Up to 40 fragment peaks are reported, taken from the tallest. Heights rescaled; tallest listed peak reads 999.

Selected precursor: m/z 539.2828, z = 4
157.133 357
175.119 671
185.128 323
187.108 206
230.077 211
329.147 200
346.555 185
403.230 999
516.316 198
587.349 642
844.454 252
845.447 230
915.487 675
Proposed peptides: {"ALINADELANDVAGAEALLDR": "90%"}
Mods: none | Monoisotopic mass: 2153.0964 Da | Share of listed intensity explained: 88% | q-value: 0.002 | Protein match: Spectrin alpha chain, non-erythrocytic 1 (Sptan1, P16546) | Protein's organism: Mus musculus | Observed mass: 2153.102 Da
Fragment annotation: y1 = 175.119, y3 = 403.230, y4 = 516.316, y5 = 587.349, y8 = 844.454, y9 = 915.487, b2 = 185.128, a2 = 157.133, int. ND = 230.077, int. NDV = 329.147

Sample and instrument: Biological source: Mus musculus. The sample: material: whole brain lysate immunoprecipitate; treatment: anti-Gαo IP, GTPγS; dose: 100 µM nucleotide; extract: gel plug in-gel tryptic digest. The digesting enzyme was trypsin. What were the spectra measured on? Q Exactive Plus.